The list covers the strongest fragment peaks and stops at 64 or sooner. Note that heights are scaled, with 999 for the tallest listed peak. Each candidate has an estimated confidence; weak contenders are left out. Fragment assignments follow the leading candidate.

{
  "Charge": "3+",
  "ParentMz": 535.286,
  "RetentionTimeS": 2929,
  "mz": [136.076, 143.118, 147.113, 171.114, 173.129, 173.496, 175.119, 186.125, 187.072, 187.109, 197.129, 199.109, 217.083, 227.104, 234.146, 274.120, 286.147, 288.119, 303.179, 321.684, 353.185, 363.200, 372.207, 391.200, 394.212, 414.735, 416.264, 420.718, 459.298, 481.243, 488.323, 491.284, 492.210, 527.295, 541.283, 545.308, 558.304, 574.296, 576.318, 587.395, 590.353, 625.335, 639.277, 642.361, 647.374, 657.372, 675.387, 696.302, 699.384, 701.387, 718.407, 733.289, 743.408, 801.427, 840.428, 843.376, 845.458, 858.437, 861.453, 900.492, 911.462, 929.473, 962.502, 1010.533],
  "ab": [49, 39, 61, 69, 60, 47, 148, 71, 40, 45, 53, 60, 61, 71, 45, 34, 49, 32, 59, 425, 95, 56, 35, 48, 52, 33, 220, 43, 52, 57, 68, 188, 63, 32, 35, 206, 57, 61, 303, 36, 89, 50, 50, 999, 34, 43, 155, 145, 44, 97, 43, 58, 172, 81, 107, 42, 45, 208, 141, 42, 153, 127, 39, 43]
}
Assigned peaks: 143.118 int(VA-CO), 171.114 int(VA), 175.119 y1, 186.125 b2, 187.072 int(AD), 187.109 int(SV), 199.109 int(TP), 217.083 int(DT), 227.104 int(PE), 288.119 int(ADT), 303.179 y2, 321.684 y5++, 363.200 y6-H2O++, 372.207 y6++, 391.200 int(GFSV), 416.264 y3, 420.718 y7-H2O++, 527.295 y4-H2O, 545.308 y4, 558.304 b6-H2O, 576.318 b6, 625.335 y5-NH3, 642.361 y5, 657.372 b7-H2O, 675.387 b7, 743.408 y6, 840.428 y7-H2O, 858.437 y7, 861.453 b9, 911.462 y8-H2O, 929.473 y8, 962.502 b10, 1010.533 y9-H2O
Putative IDs:
1) GKGFSVVADTPELQR [99%]
PTMs: none; Formula: C70H114N20O23; Theoretical neutral mass: 1602.8366 Da; Explained intensity: 70%; Cleavages seen: 10 of 14; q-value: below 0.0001; Organism: Mus musculus; Measured neutral mass: 1602.836 Da; Order not shown by the fragments: G1-K2, G3-V6

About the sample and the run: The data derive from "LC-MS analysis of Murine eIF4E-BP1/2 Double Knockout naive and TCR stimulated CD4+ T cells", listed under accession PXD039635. Organism(s): Mus musculus. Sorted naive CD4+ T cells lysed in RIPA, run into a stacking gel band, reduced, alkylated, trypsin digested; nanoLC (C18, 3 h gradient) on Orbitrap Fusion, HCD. The protein sample was treated with trypsin for digestion. Spectra were acquired on Orbitrap Fusion.